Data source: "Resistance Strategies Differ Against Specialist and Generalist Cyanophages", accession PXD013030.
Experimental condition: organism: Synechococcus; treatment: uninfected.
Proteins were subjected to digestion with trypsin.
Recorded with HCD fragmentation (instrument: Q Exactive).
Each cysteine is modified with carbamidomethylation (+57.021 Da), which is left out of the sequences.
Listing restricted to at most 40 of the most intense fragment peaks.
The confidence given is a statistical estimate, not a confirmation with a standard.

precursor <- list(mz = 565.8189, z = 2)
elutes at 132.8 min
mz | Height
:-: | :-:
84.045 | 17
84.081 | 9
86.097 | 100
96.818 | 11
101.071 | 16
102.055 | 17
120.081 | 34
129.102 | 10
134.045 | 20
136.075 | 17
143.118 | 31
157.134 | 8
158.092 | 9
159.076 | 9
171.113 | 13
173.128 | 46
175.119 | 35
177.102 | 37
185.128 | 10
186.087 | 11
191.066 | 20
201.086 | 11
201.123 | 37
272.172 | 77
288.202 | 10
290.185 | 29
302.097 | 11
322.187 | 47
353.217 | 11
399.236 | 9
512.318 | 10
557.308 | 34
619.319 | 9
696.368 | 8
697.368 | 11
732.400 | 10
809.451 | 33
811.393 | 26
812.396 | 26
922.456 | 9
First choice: RLEIPAEFR, 0.99
Precursor error: -1.0 ppm
Intensity explained: 41%
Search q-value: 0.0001
Residues whose order the peaks leave open: R1-E3, P5-E7
Peaks accounted for: 86.097 = Imm-L/I; 322.187 = y(2)+; 175.119 = y(1)+; 557.308 = p-NH3++; 120.081 = Imm-F; 809.451 = b(7)+; 102.055 = Imm-E; 84.045 = Imm-E-H2O; 732.400 = y(6)+; 512.318 = b(4)+; 158.092 = y(1)-NH3+; 619.319 = y(5)+; 399.236 = b(3)+